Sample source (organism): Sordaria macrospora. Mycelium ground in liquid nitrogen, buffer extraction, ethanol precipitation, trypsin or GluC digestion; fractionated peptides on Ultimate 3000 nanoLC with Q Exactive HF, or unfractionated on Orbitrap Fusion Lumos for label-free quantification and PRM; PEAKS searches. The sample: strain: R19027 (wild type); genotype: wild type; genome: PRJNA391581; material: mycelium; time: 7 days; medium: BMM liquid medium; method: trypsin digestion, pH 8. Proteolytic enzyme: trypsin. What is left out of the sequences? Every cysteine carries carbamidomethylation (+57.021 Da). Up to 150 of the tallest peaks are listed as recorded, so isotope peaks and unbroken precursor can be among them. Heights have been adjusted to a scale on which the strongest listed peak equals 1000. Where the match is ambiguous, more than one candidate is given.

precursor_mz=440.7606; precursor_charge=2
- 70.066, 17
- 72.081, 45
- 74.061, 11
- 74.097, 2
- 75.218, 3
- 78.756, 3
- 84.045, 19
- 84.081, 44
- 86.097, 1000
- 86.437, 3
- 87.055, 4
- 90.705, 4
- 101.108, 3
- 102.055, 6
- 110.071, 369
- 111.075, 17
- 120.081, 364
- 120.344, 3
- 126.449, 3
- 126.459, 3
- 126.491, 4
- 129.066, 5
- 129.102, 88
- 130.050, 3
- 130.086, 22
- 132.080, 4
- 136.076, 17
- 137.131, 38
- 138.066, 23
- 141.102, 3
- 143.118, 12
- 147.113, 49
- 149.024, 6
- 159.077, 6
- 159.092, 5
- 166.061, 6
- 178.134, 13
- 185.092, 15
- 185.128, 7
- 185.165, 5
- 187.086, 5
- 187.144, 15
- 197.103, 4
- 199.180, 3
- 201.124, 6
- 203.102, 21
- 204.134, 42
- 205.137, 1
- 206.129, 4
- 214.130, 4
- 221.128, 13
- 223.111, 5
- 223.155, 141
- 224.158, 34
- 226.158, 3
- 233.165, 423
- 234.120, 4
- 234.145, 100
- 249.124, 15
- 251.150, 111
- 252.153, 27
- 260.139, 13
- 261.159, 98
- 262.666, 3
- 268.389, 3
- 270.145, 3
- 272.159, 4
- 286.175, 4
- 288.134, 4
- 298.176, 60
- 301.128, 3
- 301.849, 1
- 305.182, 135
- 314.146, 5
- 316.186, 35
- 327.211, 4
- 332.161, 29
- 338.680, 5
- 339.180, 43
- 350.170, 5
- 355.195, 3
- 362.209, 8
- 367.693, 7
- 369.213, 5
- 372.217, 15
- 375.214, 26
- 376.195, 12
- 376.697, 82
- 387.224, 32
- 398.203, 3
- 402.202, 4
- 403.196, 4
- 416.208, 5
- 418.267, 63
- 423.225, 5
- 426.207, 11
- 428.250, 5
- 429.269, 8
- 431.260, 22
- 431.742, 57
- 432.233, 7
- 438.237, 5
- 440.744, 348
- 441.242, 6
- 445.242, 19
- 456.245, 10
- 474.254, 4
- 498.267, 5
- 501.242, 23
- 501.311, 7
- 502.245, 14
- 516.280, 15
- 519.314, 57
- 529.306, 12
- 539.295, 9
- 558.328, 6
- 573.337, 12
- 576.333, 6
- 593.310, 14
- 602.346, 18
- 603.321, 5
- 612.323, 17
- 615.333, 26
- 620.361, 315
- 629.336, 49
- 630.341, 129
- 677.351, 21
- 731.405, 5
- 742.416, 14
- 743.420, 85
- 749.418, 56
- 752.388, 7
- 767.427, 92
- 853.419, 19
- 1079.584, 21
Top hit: IFTTIASK, confident, 99%
Formula: C41H69N9O12 | Calculated monoisotopic mass: 879.5066 Da | Explained intensity: 59% | Cleavages seen: 7 of 7 | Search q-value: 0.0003 | Source protein: 26S proteasome regulatory subunit 6B homolog (SMACR_03700, A0A8S9A389) | Location: 345-352 | Organism: Sordaria macrospora | Measured neutral mass: 879.507 Da | Termini: one end was not made by the enzyme
Peak identities:
imm. L/I	86.097
a2	233.165
imm. F	120.081
y6	620.361
y3	305.182
y2	234.145
b2	261.159
y7	767.427
y1-H2O	129.102
y4	418.267
int. TTI-H2O	298.176
y5	519.314
y7-H2O	749.418
y1	147.113
imm. K-NH3	84.081
int. TTI	316.186
int. TTIA	387.224
int. FTT-H2O	332.161
y7-H2O++	375.214
y1-NH3	130.086
int. TT	203.102
b4-H2O	445.242
y6-H2O	602.346
int. TT-H2O	185.092
int. FT	249.124
int. FT-CO	221.128
imm. T	74.061
b3	362.209
int. IA	185.128
y4-NH3++	201.124
int. AS	159.077
b5-H2O	558.328
b5	576.333
int. FTT	350.170
int. IAS	272.159
int. TIA	286.175
imm. K	101.108